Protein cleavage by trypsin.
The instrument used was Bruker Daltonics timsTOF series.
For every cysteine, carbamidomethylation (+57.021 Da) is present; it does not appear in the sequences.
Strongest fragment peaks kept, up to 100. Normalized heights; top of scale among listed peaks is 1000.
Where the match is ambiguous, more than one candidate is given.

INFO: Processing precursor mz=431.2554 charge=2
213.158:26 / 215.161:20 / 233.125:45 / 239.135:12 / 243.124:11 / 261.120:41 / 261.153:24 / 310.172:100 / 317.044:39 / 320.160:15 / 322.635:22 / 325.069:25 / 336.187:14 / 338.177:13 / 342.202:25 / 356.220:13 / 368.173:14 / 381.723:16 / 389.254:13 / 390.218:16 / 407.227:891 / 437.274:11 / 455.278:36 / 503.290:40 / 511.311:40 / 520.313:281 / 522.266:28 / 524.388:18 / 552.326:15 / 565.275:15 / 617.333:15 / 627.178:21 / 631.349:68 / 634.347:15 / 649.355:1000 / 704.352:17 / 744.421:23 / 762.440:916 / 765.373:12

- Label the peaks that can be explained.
  407.227: y3 +YPK; 520.313: y4 +L; 649.355: y5 +E; 762.440: y6 +L; 381.723: y6^2; 213.158: b2 +VL; 342.202: b3 +E; 503.290: y4-17; 631.349: y5-18; 744.421: y6-18; 437.274: b4-18; 261.120: int. YP; 356.220: int. LEL

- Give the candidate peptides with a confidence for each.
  {"VLELYPK": "98%"}

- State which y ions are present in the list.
  y3, y4, y5 and y6.

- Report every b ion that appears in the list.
  b2 and b3.

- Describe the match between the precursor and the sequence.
  From the calculated m/z, 431.2577, an error of -5.2 ppm follows.

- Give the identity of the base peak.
  Ion: y5. m/z: 649.355. Corresponds to the last 5 residues (ELYPK), charge 1+.